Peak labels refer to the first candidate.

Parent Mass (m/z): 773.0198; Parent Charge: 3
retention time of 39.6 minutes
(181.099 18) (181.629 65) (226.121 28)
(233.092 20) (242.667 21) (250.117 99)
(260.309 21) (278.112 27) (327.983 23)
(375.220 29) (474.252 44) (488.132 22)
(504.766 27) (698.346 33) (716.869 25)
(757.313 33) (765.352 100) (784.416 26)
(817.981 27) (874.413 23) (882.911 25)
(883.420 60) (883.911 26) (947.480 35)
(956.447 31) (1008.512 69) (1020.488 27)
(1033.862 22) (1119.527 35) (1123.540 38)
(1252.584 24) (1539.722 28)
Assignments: 226.121 -> int PQ; 250.117 -> a2; 278.112 -> b2; 474.252 -> y4; 504.766 -> y9++; 698.346 -> y6; 757.313 -> int PQTWED; 874.413 -> y15-NH3++; 882.911 -> y15++; 956.447 -> y16++; 1008.512 -> y9; 1020.488 -> y18++; 1123.540 -> y10; 1252.584 -> y11; 1539.722 -> y13
Interpretation: NYGAFPQTWEDPNVSHPETK
ID confidence: probable
Precursor error: -3.1 ppm | Intensity explained: 49% | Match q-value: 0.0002 | Peptide ends: one end was not made by the enzyme | Stretches of unproven order: N1-Y2, G3-A4, P6-Q7, T8-W9, P12-V14, S15-H16, P17-K20

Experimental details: Derived from Saccharomyces cerevisiae. Experimental condition: strain: BY4741; material: isolated vacuoles; genotype: wild type; time: stationary phase. Peptides were produced with trypsin as the protease. MS instrument: Orbitrap Eclipse | fragmentation: HCD.